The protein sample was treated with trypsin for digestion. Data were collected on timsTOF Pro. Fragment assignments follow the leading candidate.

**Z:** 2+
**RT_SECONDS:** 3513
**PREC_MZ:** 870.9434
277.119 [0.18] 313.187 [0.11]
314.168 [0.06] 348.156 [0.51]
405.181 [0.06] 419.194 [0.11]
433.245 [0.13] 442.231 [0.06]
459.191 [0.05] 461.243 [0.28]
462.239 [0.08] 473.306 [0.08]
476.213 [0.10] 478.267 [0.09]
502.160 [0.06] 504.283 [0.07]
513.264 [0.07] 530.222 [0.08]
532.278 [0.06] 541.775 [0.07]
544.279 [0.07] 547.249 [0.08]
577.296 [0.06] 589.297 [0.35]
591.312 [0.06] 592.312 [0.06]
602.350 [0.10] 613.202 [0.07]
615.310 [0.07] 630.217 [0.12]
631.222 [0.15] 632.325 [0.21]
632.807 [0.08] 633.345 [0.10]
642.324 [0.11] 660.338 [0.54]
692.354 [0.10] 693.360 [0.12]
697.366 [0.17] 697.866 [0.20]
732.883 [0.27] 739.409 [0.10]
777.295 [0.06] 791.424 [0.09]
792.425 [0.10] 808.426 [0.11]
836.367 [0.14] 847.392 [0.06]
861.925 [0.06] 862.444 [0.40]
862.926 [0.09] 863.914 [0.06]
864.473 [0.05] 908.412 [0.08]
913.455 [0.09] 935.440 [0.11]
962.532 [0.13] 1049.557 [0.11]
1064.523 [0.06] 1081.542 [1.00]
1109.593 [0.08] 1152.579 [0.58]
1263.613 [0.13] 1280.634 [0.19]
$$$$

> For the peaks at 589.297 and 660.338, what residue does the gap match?
Between the peaks lies a gap of 71.041, matching alanine (A), for which the residue mass is 71.037.

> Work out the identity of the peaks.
{"y(4)+": 473.306, "y(5)+": 602.350, "y(6)+": 739.409, "y(7)+": 913.455, "y(9)+": 1081.542, "y(10)+": 1152.579, "y(11)+": 1280.634, "y(12)++": 697.366, "y(13)++": 732.883, "b(2)+": 277.119, "b(3)+": 348.156, "b(4)+": 461.243, "b(5)+": 589.297, "b(6)+": 660.338, "y(9)-NH3+": 1064.523, "y(9)-H2O++": 532.278, "y(11)-NH3+": 1263.613, "b(6)-H2O+": 642.324, "a(4)+": 433.245, "precursor-H2O++": 861.925, "int ALQ": 313.187, "int EAL": 314.168, "int EALQ": 442.231, "y(12)++ iso1": 697.866}

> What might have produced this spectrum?
FEALQAPAC(pam)HENLVK (confident, 99%)

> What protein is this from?
AP-2 complex subunit alpha-2 (AP2A2, O94973), residues 483 to 497.

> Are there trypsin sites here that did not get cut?
No missed sites.

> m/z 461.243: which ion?
The ion b(4)+ accounts for m/z 461.243: the first 4 residues (FEAL), charge 1+.

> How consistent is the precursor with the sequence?
m/z calculated: 870.9405. Resulting error: +3.3 ppm.